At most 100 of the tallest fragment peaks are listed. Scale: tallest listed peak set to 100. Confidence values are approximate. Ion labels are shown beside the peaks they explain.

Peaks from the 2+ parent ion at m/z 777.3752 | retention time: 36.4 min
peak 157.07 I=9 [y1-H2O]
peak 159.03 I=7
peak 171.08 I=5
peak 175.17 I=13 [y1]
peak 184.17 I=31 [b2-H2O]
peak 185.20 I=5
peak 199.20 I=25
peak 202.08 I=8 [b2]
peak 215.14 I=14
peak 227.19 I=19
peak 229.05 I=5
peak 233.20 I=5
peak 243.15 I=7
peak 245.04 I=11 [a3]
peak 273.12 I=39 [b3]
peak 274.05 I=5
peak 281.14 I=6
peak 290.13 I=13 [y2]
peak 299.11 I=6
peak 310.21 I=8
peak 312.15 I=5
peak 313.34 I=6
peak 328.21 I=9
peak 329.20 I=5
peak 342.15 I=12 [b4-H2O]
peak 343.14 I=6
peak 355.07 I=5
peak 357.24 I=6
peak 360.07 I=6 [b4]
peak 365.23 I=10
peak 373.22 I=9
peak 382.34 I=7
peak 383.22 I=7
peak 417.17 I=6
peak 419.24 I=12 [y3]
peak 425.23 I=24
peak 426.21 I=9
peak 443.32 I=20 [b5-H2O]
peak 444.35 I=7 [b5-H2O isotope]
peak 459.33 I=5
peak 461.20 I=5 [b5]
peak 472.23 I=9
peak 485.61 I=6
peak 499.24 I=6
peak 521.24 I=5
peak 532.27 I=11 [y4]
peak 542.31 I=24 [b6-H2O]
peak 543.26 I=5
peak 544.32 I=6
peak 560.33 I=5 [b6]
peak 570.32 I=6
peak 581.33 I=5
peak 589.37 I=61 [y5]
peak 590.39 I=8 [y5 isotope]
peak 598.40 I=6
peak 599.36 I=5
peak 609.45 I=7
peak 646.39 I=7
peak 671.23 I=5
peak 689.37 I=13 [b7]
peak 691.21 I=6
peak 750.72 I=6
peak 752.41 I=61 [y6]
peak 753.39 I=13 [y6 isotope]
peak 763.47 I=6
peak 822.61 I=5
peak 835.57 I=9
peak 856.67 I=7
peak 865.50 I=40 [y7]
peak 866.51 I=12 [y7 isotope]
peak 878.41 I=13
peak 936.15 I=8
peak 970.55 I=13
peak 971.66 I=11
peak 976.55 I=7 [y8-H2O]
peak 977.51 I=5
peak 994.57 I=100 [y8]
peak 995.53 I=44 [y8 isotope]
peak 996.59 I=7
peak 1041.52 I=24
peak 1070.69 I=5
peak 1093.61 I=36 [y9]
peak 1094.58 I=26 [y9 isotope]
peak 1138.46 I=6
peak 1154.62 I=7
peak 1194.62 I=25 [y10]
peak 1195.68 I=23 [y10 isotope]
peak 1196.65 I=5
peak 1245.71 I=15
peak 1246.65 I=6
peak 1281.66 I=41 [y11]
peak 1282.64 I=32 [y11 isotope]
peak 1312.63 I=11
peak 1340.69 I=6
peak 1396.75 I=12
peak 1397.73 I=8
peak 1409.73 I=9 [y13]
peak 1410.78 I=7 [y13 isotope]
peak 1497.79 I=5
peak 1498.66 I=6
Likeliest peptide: (+43.01)-TGASTVELYGLEDR - 85%
Modifications: carbamylation on the N-terminus
Chemical formula: C65H104N18O26
Precursor error: -0.7 ppm
Share of listed intensity explained: 60%
Bonds covered: 13 of 13
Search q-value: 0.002
Order not shown by the fragments: none

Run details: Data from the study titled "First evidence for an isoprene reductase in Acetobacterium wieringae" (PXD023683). Conditions of this sample: organism: enrichment culture (Acetobacterium wieringae and Comamonas sp.); material: cells; medium: H2/bicarbonate minimal medium; treatment: isoprene; time: 10 days. Digest: trypsin. Spectra were recorded on Orbitrap Fusion Lumos using HCD fragmentation. Expect fragment mass errors of up to 0.5 m/z.